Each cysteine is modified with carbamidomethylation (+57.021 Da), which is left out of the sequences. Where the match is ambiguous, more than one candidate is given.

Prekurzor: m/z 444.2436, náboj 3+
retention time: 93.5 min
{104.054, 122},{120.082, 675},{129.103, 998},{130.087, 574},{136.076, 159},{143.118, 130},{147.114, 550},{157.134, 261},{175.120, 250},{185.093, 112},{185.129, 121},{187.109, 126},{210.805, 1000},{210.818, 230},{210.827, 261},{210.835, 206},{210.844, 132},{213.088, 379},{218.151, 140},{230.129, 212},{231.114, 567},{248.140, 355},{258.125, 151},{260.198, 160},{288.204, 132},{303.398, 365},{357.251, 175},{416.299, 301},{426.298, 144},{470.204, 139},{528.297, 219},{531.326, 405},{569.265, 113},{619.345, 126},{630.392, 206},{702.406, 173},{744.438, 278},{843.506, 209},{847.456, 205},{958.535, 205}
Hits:
#1 QFPDVNVDKLR 0.99
Chemical formula: C59H95N17O18
Calculated monoisotopic mass: 1329.7041 Da
Mass error: +3.7 ppm
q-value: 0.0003
Source protein: Large ribosomal subunit protein uL29m (mRpL47, Q8T3V6)
Organism: Drosophila melanogaster
Precursor neutral mass: 1329.709 Da
Order taken from the database: Q1-F2
Explained peaks:
120.082 immonium F
175.120 y1
248.140 a2
258.125 b2-H2O
288.204 y2
416.299 y3
470.204 b4-H2O
528.297 y9²⁺
531.326 y4
630.392 y5
744.438 y6
843.506 y7
958.535 y8

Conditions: Organism(s): Drosophila melanogaster. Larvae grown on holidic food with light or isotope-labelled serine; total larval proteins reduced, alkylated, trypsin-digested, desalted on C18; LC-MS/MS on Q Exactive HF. Digestion: trypsin. The spectra were recorded with HCD fragmentation.